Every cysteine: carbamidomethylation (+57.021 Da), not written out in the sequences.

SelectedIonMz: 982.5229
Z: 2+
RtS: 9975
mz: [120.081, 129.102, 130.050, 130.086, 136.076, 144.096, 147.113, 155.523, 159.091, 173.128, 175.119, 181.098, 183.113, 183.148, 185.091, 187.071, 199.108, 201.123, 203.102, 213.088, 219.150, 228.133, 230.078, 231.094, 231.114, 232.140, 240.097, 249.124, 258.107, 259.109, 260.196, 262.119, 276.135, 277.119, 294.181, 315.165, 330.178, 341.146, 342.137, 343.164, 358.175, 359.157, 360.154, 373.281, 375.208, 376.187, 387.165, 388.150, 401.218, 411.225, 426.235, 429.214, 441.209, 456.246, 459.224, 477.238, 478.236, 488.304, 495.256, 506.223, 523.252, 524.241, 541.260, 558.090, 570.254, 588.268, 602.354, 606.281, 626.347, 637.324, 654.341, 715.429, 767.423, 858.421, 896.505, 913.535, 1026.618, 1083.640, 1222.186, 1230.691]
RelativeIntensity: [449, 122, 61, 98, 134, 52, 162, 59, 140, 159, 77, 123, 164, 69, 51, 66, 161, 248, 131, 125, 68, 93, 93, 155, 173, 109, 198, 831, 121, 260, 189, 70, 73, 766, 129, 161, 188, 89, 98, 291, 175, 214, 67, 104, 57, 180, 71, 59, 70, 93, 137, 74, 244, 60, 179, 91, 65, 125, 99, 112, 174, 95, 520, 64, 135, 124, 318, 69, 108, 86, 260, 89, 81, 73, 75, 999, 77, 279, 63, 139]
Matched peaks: 147.113 = y1, 260.196 = y2, 373.281 = y3, 488.304 = y4, 602.354 = y5, 715.429 = y6, 913.535 = y8, 1026.618 = y9, 1083.640 = y10, 277.119 = b2, 376.187 = b3, 477.238 = b4, 606.281 = b5, 129.102 = y1-H2O, 130.086 = y1-NH3, 896.505 = y8-NH3, 259.109 = b2-H2O, 358.175 = b3-H2O, 459.224 = b4-H2O, 588.268 = b5-H2O, 249.124 = a2, 173.128 = internal VT-CO, 181.098 = internal PT-H2O, 183.113 = internal VT-H2O, 199.108 = internal PT, 201.123 = internal VT, 228.133 = internal IN, 230.078 = internal ND, 240.097 = internal EQ-H2O, 258.107 = internal EQ, 276.135 = internal QF, 341.146 = internal TEQ-H2O, 343.164 = internal IND, 359.157 = internal TEQ, 426.235 = internal PTIN, 456.246 = internal INDI, 506.223 = internal TEQF, 541.260 = internal PTIND, 654.341 = internal PTINDI, 120.081 = imm F
Suggested sequence: EFVTEQFGLPTINDILK 99%
Modifications: none
Chemical formula: C91H142N20O28
Monoisotopic mass: 1963.0302 Da
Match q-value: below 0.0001
Order not shown by the fragments: E1-F2, Q6-F7, P10-T11

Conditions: The study covers Candida albicans and Proteus mirabilis HI4320. Cleavage enzyme: trypsin. Acquisition was done on Q Exactive HF.